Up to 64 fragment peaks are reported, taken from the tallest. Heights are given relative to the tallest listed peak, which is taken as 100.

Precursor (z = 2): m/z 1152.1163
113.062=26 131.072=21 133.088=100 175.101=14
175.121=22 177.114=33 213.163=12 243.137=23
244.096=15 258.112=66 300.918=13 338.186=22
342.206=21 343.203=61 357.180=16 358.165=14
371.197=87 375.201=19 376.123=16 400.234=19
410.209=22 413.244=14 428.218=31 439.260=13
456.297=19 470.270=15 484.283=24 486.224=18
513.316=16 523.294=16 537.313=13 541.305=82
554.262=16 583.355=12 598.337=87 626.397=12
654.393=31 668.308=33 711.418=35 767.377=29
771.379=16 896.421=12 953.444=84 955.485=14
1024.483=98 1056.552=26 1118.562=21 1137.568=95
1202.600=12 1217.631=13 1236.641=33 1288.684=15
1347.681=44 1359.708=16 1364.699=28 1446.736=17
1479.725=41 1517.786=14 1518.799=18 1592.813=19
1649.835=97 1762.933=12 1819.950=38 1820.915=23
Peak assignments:
- 175.121: y1+
- 338.186: y2+
- 554.262: y4+
- 668.308: y5+
- 767.377: y6+
- 896.421: y7+
- 953.444: y8+
- 1024.483: y9+
- 1137.568: y10+
- 1236.641: y11+
- 1364.699: y12+
- 1479.725: y13+
- 1592.813: y14+
- 1649.835: y15+
- 1762.933: y16+
- 1819.950: y17+
- 258.112: b3+
- 371.197: b4+
- 484.283: b5+
- 541.305: b6+
- 654.393: b7+
- 711.418: b8+
- 1347.681: y12-NH3+
- 523.294: b6-H2O+
- 343.203: a4+
- 626.397: a7+
- 213.163: int VI
- 244.096: int DQ
- 342.206: int DII
- 357.180: int LDQ
- 413.244: int ADII
Top hit: AADIIGIGLDQVIAGEVNSEYR (0.99)
Mods: none
Molecular formula: C100H163N27O35
Matched intensity: 62%
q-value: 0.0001
Residues the ladder does not order: A1-D3, S19-E20

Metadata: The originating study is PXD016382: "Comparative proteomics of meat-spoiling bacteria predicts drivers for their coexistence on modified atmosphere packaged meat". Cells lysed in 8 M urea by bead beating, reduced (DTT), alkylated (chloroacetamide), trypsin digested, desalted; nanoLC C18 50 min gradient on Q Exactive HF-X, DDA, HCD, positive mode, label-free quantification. Sample details: material: bacterial cells; medium: meat simulation medium; time: exponential growth phase. The protein sample was treated with trypsin for digestion. Spectra were recorded on Q Exactive HF-X using HCD fragmentation.